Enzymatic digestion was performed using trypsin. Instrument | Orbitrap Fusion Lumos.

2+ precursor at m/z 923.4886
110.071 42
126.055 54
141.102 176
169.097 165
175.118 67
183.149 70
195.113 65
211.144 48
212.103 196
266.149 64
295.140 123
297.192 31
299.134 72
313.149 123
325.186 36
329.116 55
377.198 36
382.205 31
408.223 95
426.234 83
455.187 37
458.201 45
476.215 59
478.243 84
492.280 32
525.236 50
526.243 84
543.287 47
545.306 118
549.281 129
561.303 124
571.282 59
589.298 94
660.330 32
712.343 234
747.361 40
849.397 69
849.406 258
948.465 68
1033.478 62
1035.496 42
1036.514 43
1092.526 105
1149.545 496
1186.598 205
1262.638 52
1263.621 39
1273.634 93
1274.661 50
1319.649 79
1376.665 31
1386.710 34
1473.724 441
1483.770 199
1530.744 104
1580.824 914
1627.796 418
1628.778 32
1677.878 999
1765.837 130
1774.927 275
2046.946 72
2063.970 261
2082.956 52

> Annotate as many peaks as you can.
175.118 -> y(1) | 545.306 -> y(5) | 660.330 -> y(6) | 747.361 -> y(7) | 1186.598 -> y(11) | 1273.634 -> y(12) | 1386.710 -> y(13) | 1483.770 -> y(14) | 1580.824 -> y(15) | 1677.878 -> y(16) | 1774.927 -> y(17) | 169.097 -> b(2) | 266.149 -> b(3) | 141.102 -> a(2) | 492.280 -> int PPPIS

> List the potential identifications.
APPPPISPTQLSDVSSPR
How sure: confident, 99%

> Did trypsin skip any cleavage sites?
Missed sites: 0.

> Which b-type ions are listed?
b2 and b3.